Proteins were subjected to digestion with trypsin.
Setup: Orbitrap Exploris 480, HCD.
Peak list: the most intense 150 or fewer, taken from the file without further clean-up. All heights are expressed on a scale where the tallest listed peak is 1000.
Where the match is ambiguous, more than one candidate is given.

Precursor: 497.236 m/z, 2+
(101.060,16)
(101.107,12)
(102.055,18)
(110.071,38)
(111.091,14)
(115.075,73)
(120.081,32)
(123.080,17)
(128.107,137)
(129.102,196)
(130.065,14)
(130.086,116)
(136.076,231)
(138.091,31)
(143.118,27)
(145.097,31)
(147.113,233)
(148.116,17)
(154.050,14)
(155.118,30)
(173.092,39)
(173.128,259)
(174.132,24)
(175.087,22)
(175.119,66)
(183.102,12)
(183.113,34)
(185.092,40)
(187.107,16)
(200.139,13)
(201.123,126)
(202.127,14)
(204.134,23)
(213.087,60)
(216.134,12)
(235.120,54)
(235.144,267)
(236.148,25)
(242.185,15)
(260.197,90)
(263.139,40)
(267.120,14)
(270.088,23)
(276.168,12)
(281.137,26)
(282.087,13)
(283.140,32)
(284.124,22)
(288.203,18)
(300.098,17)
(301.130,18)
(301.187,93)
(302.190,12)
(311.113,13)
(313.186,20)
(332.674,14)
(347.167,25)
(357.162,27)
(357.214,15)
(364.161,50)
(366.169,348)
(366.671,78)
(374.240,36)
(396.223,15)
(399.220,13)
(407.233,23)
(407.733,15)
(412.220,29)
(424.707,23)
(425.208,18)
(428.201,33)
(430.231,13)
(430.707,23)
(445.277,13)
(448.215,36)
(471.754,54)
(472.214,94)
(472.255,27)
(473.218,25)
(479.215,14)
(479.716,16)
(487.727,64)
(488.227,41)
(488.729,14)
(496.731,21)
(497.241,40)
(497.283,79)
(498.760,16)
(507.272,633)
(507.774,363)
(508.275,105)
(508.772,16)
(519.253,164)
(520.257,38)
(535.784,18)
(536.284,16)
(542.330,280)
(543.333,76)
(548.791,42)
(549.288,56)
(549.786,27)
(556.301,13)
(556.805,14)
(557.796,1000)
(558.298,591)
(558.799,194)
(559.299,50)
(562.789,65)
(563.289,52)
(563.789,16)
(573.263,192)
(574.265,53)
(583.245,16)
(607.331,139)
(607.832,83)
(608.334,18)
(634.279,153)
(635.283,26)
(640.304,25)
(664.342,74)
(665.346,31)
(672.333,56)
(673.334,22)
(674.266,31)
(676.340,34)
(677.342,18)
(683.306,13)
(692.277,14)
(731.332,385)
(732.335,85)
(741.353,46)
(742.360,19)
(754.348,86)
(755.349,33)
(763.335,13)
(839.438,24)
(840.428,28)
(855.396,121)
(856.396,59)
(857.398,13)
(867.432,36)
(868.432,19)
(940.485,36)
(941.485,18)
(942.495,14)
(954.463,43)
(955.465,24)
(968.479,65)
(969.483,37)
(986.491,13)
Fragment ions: 175.119 [y1] | 347.167 [y3] | 448.215 [y4] | 519.253 [y5] | 634.279 [y6] | 731.332 [y7] | 366.169 [y7++] | 263.139 [b2] | 357.162 [y7-H2O++] | 235.144 [a2] | 284.124 [internal PDA] | 136.076 [imm(Y)] | 236.148 [a2 M+1] | 366.671 [y7++ M+1] | 520.257 [y5 M+1] | 635.283 [y6 M+1] | 732.335 [y7 M+1]
Sequence: YVPDATGDR (99%)
Chemical formula: C42H64N12O16 | Residues the ladder does not order: Y1-V2, G7-D8